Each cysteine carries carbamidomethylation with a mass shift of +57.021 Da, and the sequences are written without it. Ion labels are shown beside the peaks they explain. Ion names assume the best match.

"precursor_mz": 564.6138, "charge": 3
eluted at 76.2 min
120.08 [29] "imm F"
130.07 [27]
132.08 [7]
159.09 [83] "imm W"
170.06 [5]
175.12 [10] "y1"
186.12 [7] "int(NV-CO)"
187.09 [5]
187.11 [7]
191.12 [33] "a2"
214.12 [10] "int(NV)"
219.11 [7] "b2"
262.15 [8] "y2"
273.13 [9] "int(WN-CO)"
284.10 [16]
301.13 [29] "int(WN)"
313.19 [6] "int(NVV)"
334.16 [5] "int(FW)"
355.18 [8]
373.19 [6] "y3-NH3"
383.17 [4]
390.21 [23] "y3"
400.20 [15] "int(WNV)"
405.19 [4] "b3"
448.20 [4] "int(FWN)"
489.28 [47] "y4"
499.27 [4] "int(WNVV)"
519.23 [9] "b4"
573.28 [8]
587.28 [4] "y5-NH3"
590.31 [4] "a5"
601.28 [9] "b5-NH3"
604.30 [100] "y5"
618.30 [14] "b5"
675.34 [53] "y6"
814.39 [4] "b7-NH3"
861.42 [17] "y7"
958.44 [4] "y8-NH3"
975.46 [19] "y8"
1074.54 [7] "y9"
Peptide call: AFWNVVNWADVQSR
How sure: secure, 99%
Calculated mass: 1690.8216 Da
Mass error: -1.2 ppm
Explained intensity: 87%
Bonds covered: 12 of 13
Taxon: Mycobacterium tuberculosis
Precursor neutral mass: 1690.820 Da

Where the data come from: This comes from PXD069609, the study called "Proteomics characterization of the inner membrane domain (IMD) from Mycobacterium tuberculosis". Species sampled: Mycobacterium tuberculosis TBR27. Experimental condition: material: inner membrane domain fraction; medium: Middlebrook 7H9 with OADC. The proteins had been digested by trypsin. MS/MS acquired on Q Exactive.